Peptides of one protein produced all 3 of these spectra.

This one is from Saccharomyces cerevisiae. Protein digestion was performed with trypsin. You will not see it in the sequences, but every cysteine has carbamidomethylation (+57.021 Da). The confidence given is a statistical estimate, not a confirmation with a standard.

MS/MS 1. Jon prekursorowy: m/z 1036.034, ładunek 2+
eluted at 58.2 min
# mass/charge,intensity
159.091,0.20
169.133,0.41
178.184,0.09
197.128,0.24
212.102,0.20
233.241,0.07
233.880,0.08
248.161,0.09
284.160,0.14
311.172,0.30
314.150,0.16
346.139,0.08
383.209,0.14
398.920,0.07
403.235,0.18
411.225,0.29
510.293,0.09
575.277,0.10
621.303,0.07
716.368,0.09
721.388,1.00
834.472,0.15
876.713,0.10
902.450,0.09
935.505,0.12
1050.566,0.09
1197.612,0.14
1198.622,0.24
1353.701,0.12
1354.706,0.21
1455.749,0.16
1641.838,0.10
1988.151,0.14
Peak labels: {"248.161": "y2+", "411.225": "y3+", "510.293": "y4+", "721.388": "y6+", "834.472": "y7+", "1197.612": "y10+", "1353.701": "y12+", "314.150": "b3-H2O+", "169.133": "int(PV-CO)", "197.128": "int(PV)", "212.102": "int(PN)", "284.160": "int(SPV)", "311.172": "int(PNV)", "383.209": "int(PVW)", "159.091": "immonium W"}
Putative peptide: FSPVWTGVFDTLPNVYTK
Confidence: confident
Other contenders: none in contention

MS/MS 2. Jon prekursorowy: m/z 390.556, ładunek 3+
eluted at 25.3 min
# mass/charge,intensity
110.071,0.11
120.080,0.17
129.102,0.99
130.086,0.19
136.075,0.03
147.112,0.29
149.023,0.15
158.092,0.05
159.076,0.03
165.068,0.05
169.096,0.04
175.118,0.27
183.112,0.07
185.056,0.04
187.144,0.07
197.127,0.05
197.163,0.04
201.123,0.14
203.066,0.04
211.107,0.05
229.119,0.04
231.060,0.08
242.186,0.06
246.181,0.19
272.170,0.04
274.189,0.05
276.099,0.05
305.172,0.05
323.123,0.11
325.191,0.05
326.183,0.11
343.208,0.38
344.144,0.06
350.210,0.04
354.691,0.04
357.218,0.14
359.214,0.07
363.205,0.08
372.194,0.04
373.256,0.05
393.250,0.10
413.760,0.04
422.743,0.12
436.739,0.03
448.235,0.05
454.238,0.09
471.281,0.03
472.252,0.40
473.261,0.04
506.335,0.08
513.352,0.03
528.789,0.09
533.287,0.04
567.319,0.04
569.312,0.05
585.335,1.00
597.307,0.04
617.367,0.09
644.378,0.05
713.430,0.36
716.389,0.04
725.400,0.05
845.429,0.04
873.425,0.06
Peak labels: {"175.118": "y1+", "343.208": "y3+", "472.252": "y4+", "713.430": "y6+", "357.218": "y6++", "413.760": "y7++", "471.281": "y8++", "528.789": "y9++", "229.119": "b2+", "344.144": "b3+", "158.092": "y1-NH3+", "326.183": "y3-NH3+", "454.238": "y4-H2O+", "211.107": "b2-H2O+", "567.319": "b5-H2O+", "201.123": "a2+", "169.096": "int(PA)", "203.066": "int(DD-CO)", "231.060": "int(DD)", "242.186": "int(LK)"}
Putative peptide: IDDLKIEPAR
Confidence: confident
Other contenders: none in contention

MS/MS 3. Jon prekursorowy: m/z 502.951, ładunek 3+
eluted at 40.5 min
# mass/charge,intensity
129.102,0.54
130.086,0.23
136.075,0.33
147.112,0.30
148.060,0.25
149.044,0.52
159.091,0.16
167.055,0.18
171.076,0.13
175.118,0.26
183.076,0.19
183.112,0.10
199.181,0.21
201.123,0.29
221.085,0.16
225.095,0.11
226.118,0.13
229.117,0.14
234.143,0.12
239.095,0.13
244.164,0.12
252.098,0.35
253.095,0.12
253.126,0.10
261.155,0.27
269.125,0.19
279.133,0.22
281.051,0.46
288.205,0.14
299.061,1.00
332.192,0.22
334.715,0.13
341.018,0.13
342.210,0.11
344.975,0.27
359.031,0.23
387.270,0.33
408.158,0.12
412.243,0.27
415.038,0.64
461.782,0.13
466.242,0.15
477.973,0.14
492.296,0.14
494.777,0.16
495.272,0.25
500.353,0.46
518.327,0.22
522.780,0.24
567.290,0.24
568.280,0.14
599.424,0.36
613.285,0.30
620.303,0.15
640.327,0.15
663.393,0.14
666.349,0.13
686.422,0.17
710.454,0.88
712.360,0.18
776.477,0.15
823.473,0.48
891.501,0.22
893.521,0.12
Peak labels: {"147.112": "y1+", "261.155": "y2+", "332.192": "y3+", "686.422": "y6+", "823.473": "y7+", "412.243": "y7++", "461.782": "y8++", "518.327": "y9++", "129.102": "y1-H2O+", "130.086": "y1-NH3+", "269.125": "b3-H2O+", "567.290": "b6-H2O+", "568.280": "b6-NH3+", "666.349": "b7-H2O+", "466.242": "b9-H2O++", "522.780": "b10-H2O++", "492.296": "int(HQLI)"}
Putative peptide: QSAANLVHQLIANK
Confidence: confident
Other contenders: none in contention

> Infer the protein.
U3 small nucleolar RNA-associated protein 20 (UTP20, P35194).